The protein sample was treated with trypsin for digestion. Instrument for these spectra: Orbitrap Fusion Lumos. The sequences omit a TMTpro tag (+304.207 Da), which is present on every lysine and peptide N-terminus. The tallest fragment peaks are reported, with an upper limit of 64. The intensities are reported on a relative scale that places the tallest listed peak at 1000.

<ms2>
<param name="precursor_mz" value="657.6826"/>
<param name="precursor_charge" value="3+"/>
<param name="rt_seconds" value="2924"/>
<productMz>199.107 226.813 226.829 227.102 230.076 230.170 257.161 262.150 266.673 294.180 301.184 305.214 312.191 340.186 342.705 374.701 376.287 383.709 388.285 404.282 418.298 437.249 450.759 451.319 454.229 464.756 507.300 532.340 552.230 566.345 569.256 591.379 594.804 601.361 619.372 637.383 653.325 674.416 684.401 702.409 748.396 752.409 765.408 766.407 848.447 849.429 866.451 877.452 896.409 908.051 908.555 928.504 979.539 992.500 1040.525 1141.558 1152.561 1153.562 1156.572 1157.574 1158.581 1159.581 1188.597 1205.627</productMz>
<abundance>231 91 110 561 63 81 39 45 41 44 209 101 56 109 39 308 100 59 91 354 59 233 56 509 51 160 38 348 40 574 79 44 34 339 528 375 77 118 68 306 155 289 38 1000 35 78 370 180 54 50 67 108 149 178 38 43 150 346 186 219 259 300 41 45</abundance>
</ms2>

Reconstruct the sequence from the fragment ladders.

Precursor m/z = 657.6826, charge = 3+, neutral mass = 1970.026 Da.

y series read C-terminus first; origin at water plus a proton (19.018):
y1 451.319: +432.301 = K(+304.21)
y2 566.345: +115.026 = D
y3 637.383: +71.038 = A
y4 752.409: +115.026 = D
y5 866.451: +114.042 = N
y6 979.539: +113.088 = L/I
y8 1205.627: +226.088 = possibly E + P (order not shown)
What remains between the final y ion and the whole peptide (MH+)? 765.41 = a stretch of undetermined residues

From a start of one proton (1.007), the b ions read from the N-terminal end:
b1 404.282: +403.275 = V with the terminal +304.21
b2 532.340: +128.058 = Q
b3 619.372: +87.032 = S
b4 766.407: +147.035 = M(+15.99)
b6 992.500: +226.093 = possibly E + P (order not shown)

That gives VQSM[+15.9949]<gap 226.093>LNDADK; these steps do not settle the rest. L stands for leucine or isoleucine, which have the same mass.

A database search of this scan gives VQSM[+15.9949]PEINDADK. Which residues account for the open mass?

- PE: calculated 226.095, observed 226.093
The whole peptide comes to 1970.028 Da, against 1970.026 measured.

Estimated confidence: 99%
Peak identities:
mz,ion
199.107,internal-PE-CO
227.102,internal-PE
230.076,internal-ND
305.214,cleaved tag
340.186,internal-PEI
376.287,a1
404.282,b1
451.319,y1
454.229,internal-PEIN
532.340,b2
566.345,y2
569.256,internal-PEIND
591.379,a3
594.804,y8-NH3^2
601.361,b3-H2O
619.372,b3
637.383,y3
702.409,b4-CH4SO
748.396,b4-H2O
752.409,y4
766.407,b4
848.447,y5-H2O
849.429,y5-NH3
866.451,y5
928.504,b6-CH4SO
979.539,y6
992.500,b6
1188.597,y8-NH3
1205.627,y8
Likely interfering peptide: INETDYVR/2 at m/z 657.35, with y3 437.249, y5 653.325, b5 877.452, y7 896.409, b6 1040.525